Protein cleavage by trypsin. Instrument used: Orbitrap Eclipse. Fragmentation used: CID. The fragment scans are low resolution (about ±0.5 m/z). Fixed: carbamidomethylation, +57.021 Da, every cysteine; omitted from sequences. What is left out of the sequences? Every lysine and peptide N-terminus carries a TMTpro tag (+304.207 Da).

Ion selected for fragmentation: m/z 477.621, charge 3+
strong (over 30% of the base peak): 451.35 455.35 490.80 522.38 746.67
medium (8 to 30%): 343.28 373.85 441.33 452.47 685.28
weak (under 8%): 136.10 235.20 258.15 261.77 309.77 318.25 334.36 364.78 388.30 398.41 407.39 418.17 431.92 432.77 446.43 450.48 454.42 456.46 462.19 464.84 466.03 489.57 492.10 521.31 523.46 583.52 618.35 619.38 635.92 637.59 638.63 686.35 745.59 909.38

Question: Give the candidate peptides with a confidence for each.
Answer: LAEQYAK [99%]

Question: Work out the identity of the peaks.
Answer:
455.35  b5++
490.80  b6++
451.35  y1+
522.38  y2+
746.67  b4+
343.28  y3++
373.85  b4++
685.28  y3+
452.47  y1+ isotope
618.35  b3+
523.46  y2+ isotope
407.39  y4++
489.57  b2+
446.43  b5-H2O++
136.10  imm(Y)
418.17  b1+
261.77  y2++
686.35  y3+ isotope
619.38  b3+ isotope

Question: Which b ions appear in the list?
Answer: b1, b2, b3, b4, b5 and b6.